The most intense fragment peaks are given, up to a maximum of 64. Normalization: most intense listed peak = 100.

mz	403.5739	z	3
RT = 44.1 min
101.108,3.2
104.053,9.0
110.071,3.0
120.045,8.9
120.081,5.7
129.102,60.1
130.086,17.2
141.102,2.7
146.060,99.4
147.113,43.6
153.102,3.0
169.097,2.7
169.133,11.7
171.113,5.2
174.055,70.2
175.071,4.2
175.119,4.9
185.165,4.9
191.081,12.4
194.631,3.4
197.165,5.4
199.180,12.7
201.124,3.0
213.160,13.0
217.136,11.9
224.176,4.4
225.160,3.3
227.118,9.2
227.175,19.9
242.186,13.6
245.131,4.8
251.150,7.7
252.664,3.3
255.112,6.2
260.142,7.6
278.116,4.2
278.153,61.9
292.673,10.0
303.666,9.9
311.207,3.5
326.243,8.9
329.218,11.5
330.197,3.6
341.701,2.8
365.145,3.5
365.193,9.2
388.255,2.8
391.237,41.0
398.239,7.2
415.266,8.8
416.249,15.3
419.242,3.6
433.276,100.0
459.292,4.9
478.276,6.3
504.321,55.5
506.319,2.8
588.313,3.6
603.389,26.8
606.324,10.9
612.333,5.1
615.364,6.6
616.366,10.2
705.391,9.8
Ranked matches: {"KLSSW[+3.9949]VLLMK": "90%"}
Calculated monoisotopic mass: 1207.6999 Da; From protein: Alpha-1-antitrypsin (SERPINA1, P01009); Position in protein: 258-267; Protein's organism: Homo sapiens
Fragment assignments: 278.153 = y2, 129.102 = y1-H2O, 504.321 = y4, 147.113 = y1, 391.237 = y3, 603.389 = y5, 130.086 = y1-NH3, 416.249 = b4, 242.186 = b2, 329.218 = b3, 606.324 = b5, 303.666 = b5^2, 705.391 = b6, 104.053 = immonium M, 326.243 = int(VLL), 260.142 = y2-H2O, 398.239 = b4-H2O, 224.176 = b2-H2O, 588.313 = b5-H2O, 311.207 = b3-H2O, 365.145 = int(SSW[+3.9949]), 225.160 = b2-NH3, 252.664 = y4^2, 101.108 = a1, 388.255 = a4

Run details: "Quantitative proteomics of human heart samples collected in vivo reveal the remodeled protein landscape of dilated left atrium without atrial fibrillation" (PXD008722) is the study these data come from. The origin of the sample is Homo sapiens. The sample: material: right atrium biopsy; clinical group: mitral valve regurgitation; fraction: 7. Proteins were digested with trypsin. Acquired on Q Exactive with HCD.